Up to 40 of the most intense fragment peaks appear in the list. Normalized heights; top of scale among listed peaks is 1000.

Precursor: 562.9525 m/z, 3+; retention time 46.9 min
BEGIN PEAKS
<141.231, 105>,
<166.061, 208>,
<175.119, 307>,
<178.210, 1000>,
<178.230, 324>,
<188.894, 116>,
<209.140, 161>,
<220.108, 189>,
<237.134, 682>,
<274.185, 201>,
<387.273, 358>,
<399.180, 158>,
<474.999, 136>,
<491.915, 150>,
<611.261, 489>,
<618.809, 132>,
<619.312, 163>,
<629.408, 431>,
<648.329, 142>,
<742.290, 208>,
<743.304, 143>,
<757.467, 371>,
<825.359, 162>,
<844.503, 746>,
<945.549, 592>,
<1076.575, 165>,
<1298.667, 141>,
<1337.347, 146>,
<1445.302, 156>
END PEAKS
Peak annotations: 175.119: y1 +R | 274.185: y2 +V | 387.273: y3 +L | 629.408: y4 +K(gg) | 757.467: y5 +Q | 844.503: y6 +S | 945.549: y7 +T | 1076.575: y8 +M | 618.809: y9++ +C(cam) | 237.134: b2 +VH | 611.261: b5 +VDC(cam) | 742.290: b6 +M | 209.140: a2 | 619.312: y9++ iso1
Peptide call: VHVDC(cam)MTSQK(gg)LVR
ID confidence: high, 99%
Molecular formula: C69H119N23O22S2 | Calculated monoisotopic mass: 1685.8341 Da | Precursor error: +0.9 ppm | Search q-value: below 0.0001 | Protein match: Multifunctional protein CAD (CAD, P27708) | Protein positions: 1451-1463 | Taxon: Homo sapiens | Neutral mass: 1685.836 Da | Order not fixed by the main ion series: V1-H2, V3-D4

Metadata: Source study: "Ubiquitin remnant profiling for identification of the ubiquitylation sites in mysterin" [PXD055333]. Sample origin: Homo sapiens. Sample details: strain: HEK293T; material: cells; genotype: mysterin ATPase mutant (K2426A/K2775A) overexpression; extract: K-ε-GG ubiquitin remnant peptide enrichment. Protein digestion was performed with trypsin. How were the spectra acquired? On Orbitrap Fusion Lumos, using HCD.